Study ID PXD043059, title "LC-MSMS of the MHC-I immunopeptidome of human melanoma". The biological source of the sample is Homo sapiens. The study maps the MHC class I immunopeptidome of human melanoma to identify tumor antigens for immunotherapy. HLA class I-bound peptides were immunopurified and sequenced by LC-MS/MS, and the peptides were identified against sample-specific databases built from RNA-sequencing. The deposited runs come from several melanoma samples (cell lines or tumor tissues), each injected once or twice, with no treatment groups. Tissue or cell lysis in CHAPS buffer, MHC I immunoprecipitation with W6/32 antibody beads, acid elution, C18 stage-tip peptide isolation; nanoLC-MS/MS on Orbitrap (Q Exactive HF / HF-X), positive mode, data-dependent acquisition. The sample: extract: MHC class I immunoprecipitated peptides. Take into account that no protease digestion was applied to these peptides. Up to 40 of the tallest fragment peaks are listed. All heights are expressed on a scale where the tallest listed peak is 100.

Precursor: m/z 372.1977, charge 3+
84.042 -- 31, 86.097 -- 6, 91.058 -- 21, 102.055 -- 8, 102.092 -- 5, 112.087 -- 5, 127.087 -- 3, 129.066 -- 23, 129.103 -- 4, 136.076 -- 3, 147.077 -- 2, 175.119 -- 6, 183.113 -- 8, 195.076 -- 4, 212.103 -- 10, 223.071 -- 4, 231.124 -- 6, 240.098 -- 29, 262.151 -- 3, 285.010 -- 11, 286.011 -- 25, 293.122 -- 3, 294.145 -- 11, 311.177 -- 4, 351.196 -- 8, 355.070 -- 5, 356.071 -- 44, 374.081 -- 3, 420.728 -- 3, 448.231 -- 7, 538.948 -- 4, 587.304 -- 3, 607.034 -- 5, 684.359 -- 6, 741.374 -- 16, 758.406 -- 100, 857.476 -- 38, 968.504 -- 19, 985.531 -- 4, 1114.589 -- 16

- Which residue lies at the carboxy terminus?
  Arginine (R).

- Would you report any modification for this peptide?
  No reportable modification.

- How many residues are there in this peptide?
  Its length is 9 residues.

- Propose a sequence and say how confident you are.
  EQVGPRWSR
Probability: 0.99

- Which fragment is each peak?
  102.055 a1, 112.087 immonium R-NH3, 175.119 y1, 240.098 b2-H2O, 262.151 y2, 351.196 y5^2+, 420.728 y7-NH3^2+, 448.231 y3, 587.304 y4-NH3, 684.359 y5-NH3, 741.374 y6-NH3, 758.406 y6, 857.476 y7, 968.504 y8-NH3, 985.531 y8

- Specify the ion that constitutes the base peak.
  At m/z 758.406: y6, corresponding to the last 6 residues (GPRWSR), charge 1+.